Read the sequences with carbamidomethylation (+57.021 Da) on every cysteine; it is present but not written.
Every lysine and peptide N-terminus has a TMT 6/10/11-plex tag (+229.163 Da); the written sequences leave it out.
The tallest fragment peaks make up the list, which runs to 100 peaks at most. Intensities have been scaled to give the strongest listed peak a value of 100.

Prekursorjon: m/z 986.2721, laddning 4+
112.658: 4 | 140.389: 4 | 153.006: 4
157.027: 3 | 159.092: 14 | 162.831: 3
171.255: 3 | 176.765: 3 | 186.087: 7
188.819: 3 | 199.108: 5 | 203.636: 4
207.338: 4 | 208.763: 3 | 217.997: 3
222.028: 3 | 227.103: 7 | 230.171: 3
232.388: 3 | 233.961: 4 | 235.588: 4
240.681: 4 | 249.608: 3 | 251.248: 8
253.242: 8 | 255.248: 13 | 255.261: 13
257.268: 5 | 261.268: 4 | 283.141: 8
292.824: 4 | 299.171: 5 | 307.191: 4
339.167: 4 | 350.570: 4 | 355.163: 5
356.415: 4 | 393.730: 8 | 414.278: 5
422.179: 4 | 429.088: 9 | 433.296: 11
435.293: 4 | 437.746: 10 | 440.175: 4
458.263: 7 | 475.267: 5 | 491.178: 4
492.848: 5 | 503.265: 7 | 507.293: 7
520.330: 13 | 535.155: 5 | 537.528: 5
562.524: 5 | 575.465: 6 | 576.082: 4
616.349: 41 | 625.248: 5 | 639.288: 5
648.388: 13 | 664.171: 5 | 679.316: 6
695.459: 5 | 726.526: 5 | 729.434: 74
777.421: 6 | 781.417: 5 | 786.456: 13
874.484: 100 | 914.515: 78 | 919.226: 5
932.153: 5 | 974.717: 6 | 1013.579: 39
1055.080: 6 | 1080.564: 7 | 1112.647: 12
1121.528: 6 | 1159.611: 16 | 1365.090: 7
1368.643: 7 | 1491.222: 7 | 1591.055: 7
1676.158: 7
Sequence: DASLLGQVVLGSSSGPGQGLLVNSWMGDIPEQSGK - 90%
Modified residues: only the fixed ones
Formula: C166[13C]8H283N43[15N]2O56S
Mass error: -0.4 ppm
Explained intensity: 60%
Backbone bonds with an ion: 13 of 34
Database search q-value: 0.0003
Measured neutral mass: 3941.059 Da
Stretches of unproven order: D1-S3, L10-M26, G27-I29, G34-K35
Identified fragments: W immonium 159.092, GQ internal 186.087, PE-CO internal 199.108, PE internal 227.103, intact tag 230.171, PGQ internal 283.141, LGQ internal 299.171, PEQ internal 355.163, y2 433.296, y6++ 437.746, a3 475.267, b3 503.265, y3 520.330, b4 616.349, y4 648.388, b5 729.434, y5 777.421, b6 786.456, y6 874.484, b7 914.515, b8 1013.579, b9 1112.647, y9 1159.611

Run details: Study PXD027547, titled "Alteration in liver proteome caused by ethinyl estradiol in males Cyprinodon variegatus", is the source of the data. Source organism: Cyprinodon variegatus. Conditions of this sample: run type: fraction series; material: liver; sex: male; TMT mix: 5 ethinyl estradiol 100 ng/L pools and 5 solvent control (DMSO) pools; time: 7 days exposure. Enzymatic digestion was performed using trypsin. The peptides were measured on LTQ Orbitrap Elite.